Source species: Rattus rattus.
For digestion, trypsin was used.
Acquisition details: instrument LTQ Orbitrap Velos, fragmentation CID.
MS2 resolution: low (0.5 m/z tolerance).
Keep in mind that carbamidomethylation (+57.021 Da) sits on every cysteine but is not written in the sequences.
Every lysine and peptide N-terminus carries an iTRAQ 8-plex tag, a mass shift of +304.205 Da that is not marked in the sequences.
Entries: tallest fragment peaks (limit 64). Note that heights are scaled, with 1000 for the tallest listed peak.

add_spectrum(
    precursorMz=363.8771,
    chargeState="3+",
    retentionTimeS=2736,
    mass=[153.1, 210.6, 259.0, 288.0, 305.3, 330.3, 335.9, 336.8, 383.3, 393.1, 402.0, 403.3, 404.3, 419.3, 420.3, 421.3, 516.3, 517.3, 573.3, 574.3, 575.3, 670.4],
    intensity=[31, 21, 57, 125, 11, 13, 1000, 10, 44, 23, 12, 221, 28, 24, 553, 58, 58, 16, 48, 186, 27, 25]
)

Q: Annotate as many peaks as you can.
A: y3 at 403.3 | y4 at 516.3 | y5 at 573.3 | y6 at 670.4 | y6^2+ at 335.9 | b1 at 420.3 | b1^2+ at 210.6 | b3 at 574.3 | y2 or b3^2+ at 288.0 | y3 isotope at 404.3 | b1 isotope at 421.3 | b3 isotope at 575.3

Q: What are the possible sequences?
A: DPGLDLR (0.99)

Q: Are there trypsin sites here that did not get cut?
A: None present.